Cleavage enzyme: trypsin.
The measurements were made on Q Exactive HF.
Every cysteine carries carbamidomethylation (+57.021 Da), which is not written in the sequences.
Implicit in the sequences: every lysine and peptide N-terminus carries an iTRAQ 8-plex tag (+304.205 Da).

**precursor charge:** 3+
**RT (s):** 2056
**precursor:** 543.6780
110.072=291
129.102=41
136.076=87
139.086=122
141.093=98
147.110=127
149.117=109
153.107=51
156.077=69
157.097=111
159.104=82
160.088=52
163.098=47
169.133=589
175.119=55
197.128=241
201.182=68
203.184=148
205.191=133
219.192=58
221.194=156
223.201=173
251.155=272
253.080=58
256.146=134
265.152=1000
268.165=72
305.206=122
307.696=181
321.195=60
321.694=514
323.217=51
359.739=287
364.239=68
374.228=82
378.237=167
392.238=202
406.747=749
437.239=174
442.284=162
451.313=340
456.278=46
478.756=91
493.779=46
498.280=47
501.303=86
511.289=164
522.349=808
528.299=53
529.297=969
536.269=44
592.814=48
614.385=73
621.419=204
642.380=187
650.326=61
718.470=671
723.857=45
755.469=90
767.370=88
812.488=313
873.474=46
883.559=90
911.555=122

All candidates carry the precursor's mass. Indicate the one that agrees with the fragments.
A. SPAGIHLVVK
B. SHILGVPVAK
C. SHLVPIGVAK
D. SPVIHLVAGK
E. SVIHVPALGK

Candidate B. Matches (b and y ions) = 2 for A, 16 for B, 8 for C, 2 for D and 3 for E.

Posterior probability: 0.99
Matched peaks: 110.072 imm. H, 129.102 internal GV-CO, 157.097 internal GV, 169.133 internal VP-CO, 197.128 internal VP, 256.146 b2-H2O++, 265.152 b2++, 268.165 internal PVA, 321.694 b3++, 359.739 y4++, 378.237 b4++, 392.238 b1+, 406.747 b5++, 451.313 y1+, 456.278 b6++, 501.303 a2+, 511.289 b2-H2O+, 522.349 y2+, 529.297 b2+, 614.385 a3+, 621.419 y3+, 642.380 b3+, 718.470 y4+, 755.469 b4+, 812.488 b5+, 883.559 a6+, 911.555 b6+